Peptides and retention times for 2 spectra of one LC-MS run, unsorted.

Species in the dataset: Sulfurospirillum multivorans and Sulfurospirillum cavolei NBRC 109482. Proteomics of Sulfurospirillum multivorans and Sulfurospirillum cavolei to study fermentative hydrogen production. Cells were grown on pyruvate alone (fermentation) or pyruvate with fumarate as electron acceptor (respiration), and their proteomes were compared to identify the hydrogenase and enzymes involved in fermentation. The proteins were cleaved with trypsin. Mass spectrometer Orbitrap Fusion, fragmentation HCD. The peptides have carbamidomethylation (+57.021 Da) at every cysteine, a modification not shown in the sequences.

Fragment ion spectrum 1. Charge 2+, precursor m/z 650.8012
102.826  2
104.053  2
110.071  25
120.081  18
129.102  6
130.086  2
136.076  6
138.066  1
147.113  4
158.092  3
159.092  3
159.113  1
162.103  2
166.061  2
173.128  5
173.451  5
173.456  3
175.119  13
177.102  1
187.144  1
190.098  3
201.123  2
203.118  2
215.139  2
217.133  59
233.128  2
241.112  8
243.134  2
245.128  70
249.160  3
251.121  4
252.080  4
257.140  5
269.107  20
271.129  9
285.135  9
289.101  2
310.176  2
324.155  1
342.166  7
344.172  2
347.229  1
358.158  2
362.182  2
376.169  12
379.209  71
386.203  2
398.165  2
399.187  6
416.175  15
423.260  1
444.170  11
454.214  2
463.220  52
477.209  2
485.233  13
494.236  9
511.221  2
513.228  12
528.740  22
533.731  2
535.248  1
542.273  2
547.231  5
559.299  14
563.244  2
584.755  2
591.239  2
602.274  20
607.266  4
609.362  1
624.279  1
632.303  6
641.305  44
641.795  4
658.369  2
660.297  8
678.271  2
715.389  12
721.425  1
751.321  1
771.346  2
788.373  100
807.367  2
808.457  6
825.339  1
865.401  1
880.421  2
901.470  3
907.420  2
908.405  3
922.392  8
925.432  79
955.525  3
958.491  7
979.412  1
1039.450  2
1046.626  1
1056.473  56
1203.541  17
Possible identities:
#1 PFMHFFDGFR (99%)
Assignments:
y1: 175.119
y3: 379.209
y4: 494.236
y5: 641.305
y6: 788.373
y7: 925.432
y7++: 463.220
y8: 1056.473
y8++: 528.740
y9: 1203.541
y9++: 602.274
b2: 245.128
b3: 376.169
b4: 513.228
b5: 660.297
b6: 807.367
b7: 922.392
b8: 979.412
y1-NH3: 158.092
y3-NH3: 362.182
y4-NH3: 477.209
y5-NH3: 624.279
y6-NH3: 771.346
y7-H2O: 907.420
y7-NH3: 908.405
y7-H2O++: 454.214
y8-NH3: 1039.450
b3-H2O: 358.158
a2: 217.133
a4: 485.233
a5: 632.303
parent-H2O++: 641.795
MH-CO internal: 241.112
HF-CO internal: 257.140
MH internal: 269.107
HF internal: 285.135
FMH internal: 416.175
HFFD internal: 547.231
FMHF internal: 563.244
immonium M: 104.053
immonium H: 110.071
immonium F: 120.081
Recorded at 85.8 min

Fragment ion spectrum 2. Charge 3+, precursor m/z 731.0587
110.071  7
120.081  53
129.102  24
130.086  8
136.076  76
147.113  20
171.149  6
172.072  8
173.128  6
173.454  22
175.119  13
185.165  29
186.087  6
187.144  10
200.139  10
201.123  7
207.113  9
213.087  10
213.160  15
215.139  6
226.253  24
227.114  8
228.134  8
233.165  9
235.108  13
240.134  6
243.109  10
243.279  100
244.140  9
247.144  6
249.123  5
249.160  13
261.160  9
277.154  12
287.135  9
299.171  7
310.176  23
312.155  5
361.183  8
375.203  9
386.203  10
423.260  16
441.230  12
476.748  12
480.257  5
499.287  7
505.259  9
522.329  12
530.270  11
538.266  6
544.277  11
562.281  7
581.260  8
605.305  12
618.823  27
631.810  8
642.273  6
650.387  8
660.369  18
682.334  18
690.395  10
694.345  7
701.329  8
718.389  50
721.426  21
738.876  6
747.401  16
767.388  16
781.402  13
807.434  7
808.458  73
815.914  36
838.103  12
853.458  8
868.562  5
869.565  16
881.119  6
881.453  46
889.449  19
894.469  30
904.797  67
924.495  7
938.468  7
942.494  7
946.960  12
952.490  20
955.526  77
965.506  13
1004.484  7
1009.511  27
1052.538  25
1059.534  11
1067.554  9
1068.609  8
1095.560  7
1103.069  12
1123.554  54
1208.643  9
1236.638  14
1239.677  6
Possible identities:
#1 SRPYTLYAGNLFSAQVLYK (99%)
Assignments:
y1: 147.113
y2: 310.176
y3: 423.260
y4: 522.329
y5: 650.387
y6: 721.426
y7: 808.458
y8: 955.526
y9: 1068.609
y11: 1239.677
b2: 244.140
b5: 605.305
b6: 718.389
b7: 881.453
b7++: 441.230
b8: 952.490
b8++: 476.748
b9: 1009.511
b9++: 505.259
b10: 1123.554
b10++: 562.281
b11: 1236.638
b11++: 618.823
y1-H2O: 129.102
y1-NH3: 130.086
y17-H2O++: 965.506
b2-NH3: 227.114
a6: 690.395
a7: 853.458
a8: 924.495
a10: 1095.560
a11: 1208.643
GN internal: 172.072
VL-CO internal: 185.165
TL-CO internal: 187.144
NL-CO internal: 200.139
YA-CO internal: 207.113
VL internal: 213.160
TL internal: 215.139
NL internal: 228.134
LF-CO internal: 233.165
YA internal: 235.108
AGN internal: 243.109
LY-CO internal: 249.160
LF internal: 261.160
LY internal: 277.154
SAQ internal: 287.135
AQV internal: 299.171
NLF internal: 375.203
SAQV internal: 386.203
immonium F: 120.081
immonium Y: 136.076
Recorded at 69.9 min